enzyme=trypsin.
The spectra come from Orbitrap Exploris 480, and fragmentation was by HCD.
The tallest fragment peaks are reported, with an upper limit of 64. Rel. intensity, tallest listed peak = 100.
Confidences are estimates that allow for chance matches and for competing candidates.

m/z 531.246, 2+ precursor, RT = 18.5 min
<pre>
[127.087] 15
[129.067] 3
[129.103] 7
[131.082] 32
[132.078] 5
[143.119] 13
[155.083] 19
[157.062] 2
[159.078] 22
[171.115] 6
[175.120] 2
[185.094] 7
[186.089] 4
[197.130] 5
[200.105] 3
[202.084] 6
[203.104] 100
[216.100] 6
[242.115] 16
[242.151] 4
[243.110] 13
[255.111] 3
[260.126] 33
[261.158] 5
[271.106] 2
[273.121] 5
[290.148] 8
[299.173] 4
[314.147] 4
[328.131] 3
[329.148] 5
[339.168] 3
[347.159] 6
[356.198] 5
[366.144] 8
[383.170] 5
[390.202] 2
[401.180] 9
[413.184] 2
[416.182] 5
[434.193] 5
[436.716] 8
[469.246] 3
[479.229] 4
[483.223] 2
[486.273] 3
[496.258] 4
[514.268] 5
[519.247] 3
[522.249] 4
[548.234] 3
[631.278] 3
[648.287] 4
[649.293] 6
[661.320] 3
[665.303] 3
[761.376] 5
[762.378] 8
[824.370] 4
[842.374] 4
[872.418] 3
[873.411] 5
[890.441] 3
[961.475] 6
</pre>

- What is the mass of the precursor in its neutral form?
  Neutral mass = 2 × (m/z − 1.00728) = 1060.477 Da.

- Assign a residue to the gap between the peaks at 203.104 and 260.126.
  The two peaks differ by 57.022; this matches glycine (G), residue mass 57.021.

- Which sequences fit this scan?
  SAGGQLNSSGPS
Match confidence: 0.99

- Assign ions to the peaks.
  127.087 = internal-GP-CO; 129.067 = internal-AG; 131.082 = a2; 155.083 = internal-GP; 159.078 = b2; 185.094 = y2-H2O; 186.089 = internal-GQ; 202.084 = internal-NS; 203.104 = y2; 216.100 = b3; 242.115 = y3-H2O; 242.151 = internal-QL; 243.110 = internal-GGQ; 255.111 = b4-H2O; 260.126 = y3; 273.121 = b4; 299.173 = internal-GQL; 314.147 = internal-AGGQ; 329.148 = y4-H2O; 347.159 = y4; 356.198 = internal-QLN; 383.170 = b5-H2O; 401.180 = b5; 416.182 = y5-H2O; 434.193 = y5; 486.273 = a6; 496.258 = b6-H2O; 514.268 = b6; 522.249 = precursor-H2O 2+; 548.234 = y6; 661.320 = y7; 842.374 = b10-NH3